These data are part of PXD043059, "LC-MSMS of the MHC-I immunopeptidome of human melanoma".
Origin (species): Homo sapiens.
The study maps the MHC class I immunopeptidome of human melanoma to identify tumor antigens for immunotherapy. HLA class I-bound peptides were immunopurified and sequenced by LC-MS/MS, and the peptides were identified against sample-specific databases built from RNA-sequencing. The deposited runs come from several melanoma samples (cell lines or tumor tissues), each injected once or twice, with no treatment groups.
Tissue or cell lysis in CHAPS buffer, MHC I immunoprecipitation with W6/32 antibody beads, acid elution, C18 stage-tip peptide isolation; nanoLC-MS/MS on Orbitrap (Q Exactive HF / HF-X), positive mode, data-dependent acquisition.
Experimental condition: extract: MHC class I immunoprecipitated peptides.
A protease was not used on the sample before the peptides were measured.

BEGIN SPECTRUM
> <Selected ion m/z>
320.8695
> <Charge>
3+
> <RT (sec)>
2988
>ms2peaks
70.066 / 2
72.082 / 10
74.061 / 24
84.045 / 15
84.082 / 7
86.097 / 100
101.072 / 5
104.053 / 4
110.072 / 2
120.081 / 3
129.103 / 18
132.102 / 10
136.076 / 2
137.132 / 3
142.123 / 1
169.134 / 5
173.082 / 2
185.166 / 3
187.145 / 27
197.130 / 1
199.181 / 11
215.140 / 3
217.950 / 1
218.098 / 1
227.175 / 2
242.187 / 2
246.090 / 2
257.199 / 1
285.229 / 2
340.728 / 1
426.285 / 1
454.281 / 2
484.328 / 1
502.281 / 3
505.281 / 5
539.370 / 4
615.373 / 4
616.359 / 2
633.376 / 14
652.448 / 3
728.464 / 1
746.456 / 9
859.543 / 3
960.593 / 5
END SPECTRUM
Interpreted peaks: 74.06 a1, 84.08 K-NH3 immonium, 86.10 L/I immonium, 104.05 M immonium, 132.10 y1, 187.15 a2, 197.13 b2-H2O, 199.18 internal LL-CO, 215.14 b2, 218.10 internal NM-CO, 227.18 internal LL, 242.19 internal LK, 246.09 internal NM, 257.20 internal KK, 340.73 b6-H2O(2+), 484.33 internal LKKN, 502.28 internal KKNM, 505.28 y4, 633.38 y5, 746.46 y6, 859.54 y7, 960.59 parent
Likeliest peptide: TLLKKNML - 99%
PTMs: none | Precursor error: +3.0 ppm | Cleavages seen: 5 of 7 | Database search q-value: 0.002 | Protein: Cleavage stimulation factor subunit 3 (CSTF3, Q12996) | Taxon: Homo sapiens